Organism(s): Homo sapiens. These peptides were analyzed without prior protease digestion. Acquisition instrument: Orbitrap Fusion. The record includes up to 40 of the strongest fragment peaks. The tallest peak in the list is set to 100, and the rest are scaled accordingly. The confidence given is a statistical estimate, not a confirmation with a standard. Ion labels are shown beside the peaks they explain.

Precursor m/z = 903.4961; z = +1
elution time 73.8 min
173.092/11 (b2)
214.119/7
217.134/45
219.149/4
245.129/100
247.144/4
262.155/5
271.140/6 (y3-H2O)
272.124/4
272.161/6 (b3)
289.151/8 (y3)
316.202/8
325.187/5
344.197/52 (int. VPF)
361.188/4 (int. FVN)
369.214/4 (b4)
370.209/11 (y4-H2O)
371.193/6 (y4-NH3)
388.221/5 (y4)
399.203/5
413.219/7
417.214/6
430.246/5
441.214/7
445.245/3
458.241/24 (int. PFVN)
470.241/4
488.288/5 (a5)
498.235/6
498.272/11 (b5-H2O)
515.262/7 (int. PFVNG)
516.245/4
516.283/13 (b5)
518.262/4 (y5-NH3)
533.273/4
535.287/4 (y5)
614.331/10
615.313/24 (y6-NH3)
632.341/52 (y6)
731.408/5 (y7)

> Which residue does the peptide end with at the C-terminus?
V, that is, valine.

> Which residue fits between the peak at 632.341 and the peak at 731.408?
For a gap of 99.067, the match is valine (V), with residue mass 99.068.

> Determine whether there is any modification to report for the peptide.
No reportable modification.

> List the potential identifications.
TAVPFVNGV
Posterior probability: 99%

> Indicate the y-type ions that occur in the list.
y3, y4, y5, y6 and y7.